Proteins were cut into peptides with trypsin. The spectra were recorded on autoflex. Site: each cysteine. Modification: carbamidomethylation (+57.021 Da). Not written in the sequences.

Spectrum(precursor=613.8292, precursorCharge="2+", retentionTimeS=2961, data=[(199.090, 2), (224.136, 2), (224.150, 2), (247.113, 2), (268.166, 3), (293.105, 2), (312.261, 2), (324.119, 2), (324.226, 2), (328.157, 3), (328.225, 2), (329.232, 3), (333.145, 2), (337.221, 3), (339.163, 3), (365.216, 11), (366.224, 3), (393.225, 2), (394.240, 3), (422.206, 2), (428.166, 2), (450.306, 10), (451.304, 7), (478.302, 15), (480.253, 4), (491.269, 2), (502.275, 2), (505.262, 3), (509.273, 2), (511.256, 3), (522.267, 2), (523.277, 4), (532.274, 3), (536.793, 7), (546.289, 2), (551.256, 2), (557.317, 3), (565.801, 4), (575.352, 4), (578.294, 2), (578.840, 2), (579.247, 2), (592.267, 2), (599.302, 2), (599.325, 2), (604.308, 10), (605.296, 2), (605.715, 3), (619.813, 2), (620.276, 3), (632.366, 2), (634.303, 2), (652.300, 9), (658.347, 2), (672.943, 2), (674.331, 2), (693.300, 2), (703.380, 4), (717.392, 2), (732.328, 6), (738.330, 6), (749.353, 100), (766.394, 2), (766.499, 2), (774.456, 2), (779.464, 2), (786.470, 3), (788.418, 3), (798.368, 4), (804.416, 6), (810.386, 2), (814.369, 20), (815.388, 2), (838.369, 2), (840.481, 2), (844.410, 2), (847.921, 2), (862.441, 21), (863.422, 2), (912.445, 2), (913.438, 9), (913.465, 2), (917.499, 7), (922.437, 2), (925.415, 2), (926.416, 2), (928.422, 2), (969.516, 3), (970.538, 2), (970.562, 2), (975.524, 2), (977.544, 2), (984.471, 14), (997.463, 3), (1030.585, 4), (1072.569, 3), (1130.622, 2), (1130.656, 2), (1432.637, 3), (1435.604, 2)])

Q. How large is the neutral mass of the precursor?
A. Subtract 1.00728 from the m/z and multiply the result by 2: 1225.644 Da.

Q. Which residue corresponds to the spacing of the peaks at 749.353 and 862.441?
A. The distance between the peaks is 113.088, which fits the residue mass of leucine or isoleucine (L/I), 113.084.

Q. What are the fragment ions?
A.
m/z 393.225: y3 +AFR
m/z 480.253: y4 +S
m/z 652.300: y6 +GD
m/z 749.353: y7 +P
m/z 862.441: y8 +L
m/z 975.524: y9 +L
m/z 1072.569: y10 +P
m/z 536.793: y10^2
m/z 365.216: b4
m/z 478.302: b5 +L
m/z 575.352: b6 +P
m/z 632.366: b7 +G
m/z 634.303: y6-H2O
m/z 732.328: y7-NH3
m/z 844.410: y8-H2O
m/z 224.136: a3
m/z 337.221: a4
m/z 450.306: a5
m/z 268.166: internal-GPL
m/z 324.226: internal-PLL

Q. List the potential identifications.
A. PGPLLPGDSAFR
Confidence: very high

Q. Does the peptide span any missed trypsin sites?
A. No, none.

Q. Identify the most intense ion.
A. m/z 749.353 is identified as y7, representing the last 7 residues (PGDSAFR), charge 1+.